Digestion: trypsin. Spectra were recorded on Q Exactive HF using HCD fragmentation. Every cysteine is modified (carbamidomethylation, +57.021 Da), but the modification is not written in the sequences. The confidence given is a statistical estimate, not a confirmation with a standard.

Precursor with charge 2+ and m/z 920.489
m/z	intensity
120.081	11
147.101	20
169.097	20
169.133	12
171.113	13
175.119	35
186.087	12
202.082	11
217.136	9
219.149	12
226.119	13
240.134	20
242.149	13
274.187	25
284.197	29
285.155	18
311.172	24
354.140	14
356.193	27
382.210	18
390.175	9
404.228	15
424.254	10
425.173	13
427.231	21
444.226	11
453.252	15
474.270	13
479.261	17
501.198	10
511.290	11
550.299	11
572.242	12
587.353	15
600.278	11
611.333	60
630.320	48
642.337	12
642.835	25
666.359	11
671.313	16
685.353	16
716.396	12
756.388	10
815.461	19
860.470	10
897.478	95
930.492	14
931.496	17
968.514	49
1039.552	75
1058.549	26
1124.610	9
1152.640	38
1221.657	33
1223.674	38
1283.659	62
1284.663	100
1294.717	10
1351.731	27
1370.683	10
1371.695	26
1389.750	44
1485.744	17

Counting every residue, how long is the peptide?
20 residues.

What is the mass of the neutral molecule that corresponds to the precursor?
Computed: 1838.963 Da. Method: (m/z − 1.00728) × 2.

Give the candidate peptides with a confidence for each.
1. VFGNAGAALAAPAVPEATGR 99%

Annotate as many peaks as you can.
175.119 [y1]; 404.228 [y4]; 630.320 [y6]; 897.478 [y9]; 968.514 [y10]; 1039.552 [y11]; 1152.640 [y12]; 1223.674 [y13]; 1294.717 [y14]; 1351.731 [y15]; 600.278 [b7-NH3]; 671.313 [b8-NH3]; 219.149 [a2]; 240.134 [int AAP]; 311.172 [int AAPA]; 390.175 [int FGNA]; 120.081 [immonium F]

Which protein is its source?
Flagellar associated protein (CHLRE_12g518050v5, A0A2K3D3W4), residues 1319 to 1338.